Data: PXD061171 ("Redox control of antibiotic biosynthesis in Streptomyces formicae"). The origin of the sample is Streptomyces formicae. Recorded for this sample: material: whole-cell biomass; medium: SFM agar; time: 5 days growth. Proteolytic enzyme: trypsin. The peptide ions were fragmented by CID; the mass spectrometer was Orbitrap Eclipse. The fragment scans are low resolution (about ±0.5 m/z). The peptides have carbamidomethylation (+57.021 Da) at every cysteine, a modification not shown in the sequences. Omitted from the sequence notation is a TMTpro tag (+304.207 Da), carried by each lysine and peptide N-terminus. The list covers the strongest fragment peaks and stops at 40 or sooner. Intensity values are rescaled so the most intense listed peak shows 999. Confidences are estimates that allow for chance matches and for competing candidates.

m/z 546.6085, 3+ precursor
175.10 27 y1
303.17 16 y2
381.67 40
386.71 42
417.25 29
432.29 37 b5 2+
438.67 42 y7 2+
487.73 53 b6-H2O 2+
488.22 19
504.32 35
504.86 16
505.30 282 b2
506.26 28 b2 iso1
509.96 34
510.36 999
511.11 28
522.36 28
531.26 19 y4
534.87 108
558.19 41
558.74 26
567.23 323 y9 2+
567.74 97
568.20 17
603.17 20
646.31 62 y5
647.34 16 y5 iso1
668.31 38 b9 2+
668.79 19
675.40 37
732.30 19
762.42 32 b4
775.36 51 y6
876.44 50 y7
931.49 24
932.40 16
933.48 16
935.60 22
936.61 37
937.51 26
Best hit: TVPCTEDDLQR
ID confidence: firm
Modified residues: only the fixed ones
Calculated monoisotopic mass: 1636.8051 Da
Matched intensity: 37%
Cleavages seen: 7 of 10
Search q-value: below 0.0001
Protein match: Secreted protein (KY5_7565, A0A291QM91)
Position in protein: 361-371
Residues the ladder does not order: T1-V2, P3-C4, D8-L9